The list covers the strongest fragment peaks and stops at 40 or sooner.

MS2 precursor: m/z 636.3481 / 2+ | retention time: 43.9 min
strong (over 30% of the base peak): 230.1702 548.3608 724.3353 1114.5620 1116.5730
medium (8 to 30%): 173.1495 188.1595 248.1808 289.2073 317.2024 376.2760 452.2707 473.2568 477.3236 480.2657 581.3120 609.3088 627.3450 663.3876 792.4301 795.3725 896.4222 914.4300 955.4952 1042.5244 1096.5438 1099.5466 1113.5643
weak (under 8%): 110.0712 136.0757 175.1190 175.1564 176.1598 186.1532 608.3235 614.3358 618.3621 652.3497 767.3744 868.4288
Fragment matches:
376.2760	y1 +K[TMT6plex]
477.3236	y2 +T
548.3608	y3 +A
663.3876	y4 +D
792.4301	y5 +E
955.4952	y6 +Y
317.2024	b1 +[TMT6plex]-S
480.2657	b2 +Y
609.3088	b3 +E
724.3353	b4 +D
795.3725	b5 +A
896.4222	b6 +T
289.2073	a1
452.2707	a2
581.3120	a3
767.3744	a5
868.4288	a6
627.3450	parent-H2O 2+
136.0757	imm Y
230.1702	tag ion
Potential peptides: {"[TMT6plex]-SYEDATK[TMT6plex]": 0.99}
PTMs: a TMT 6/10/11-plex tag on the N-terminus and a TMT 6/10/11-plex tag on K7 | Theoretical neutral mass: 1270.6811 Da | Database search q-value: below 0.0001 | Species: Homo sapiens | Neutral mass: 1270.682 Da | Order taken from the database: none

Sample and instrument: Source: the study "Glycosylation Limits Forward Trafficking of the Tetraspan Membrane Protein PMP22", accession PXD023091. Sample organism: Homo sapiens. Experimental condition: strain: HEK293; material: cell lysate; treatment: anti-myc co-immunoprecipitation (PMP22 bait); extract: anti-myc immunoprecipitate; method: TMT 6-plex, MudPIT LC-MS/MS. The protein sample was treated with trypsin for digestion. Fragment ions were generated by HCD.